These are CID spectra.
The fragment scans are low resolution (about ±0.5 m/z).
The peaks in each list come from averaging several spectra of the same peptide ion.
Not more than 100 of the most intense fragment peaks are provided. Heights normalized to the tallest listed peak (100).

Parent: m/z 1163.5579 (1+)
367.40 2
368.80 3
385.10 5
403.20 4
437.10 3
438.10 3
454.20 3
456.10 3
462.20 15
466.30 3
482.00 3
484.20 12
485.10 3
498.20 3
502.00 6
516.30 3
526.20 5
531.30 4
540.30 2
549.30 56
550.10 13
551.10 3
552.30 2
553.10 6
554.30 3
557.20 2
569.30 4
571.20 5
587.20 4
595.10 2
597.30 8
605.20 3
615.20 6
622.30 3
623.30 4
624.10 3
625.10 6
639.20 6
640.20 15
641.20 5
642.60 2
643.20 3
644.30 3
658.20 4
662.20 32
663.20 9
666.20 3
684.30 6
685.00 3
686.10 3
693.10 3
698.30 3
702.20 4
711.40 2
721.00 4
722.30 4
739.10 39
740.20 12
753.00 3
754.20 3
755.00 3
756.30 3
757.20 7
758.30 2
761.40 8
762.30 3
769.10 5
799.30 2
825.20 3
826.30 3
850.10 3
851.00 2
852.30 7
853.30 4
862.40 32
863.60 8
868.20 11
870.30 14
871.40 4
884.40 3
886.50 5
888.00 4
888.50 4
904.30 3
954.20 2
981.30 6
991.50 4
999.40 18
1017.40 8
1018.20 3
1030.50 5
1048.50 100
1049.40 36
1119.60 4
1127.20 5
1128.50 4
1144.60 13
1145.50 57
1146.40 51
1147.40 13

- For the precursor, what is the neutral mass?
  With 1.00728 as the proton mass, (m/z − 1.00728) × 1 = 1162.551 Da.

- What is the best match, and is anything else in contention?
  DGETVISWEK
Confidence: firm, 99%

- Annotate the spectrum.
  y9	1048.50
precursor-H2O	1145.50
y4	549.30
y9 M+1	1049.40
y5	662.20
y7	862.40
b9-H2O	999.40
y3	462.20
b8-H2O	870.30
b5-H2O	484.20
y5 M+1	663.20
y6	761.40
y7 M+1	863.60
b8-H2O M+1	871.40
y6 M+1	762.30
b5-H2O M+1	485.10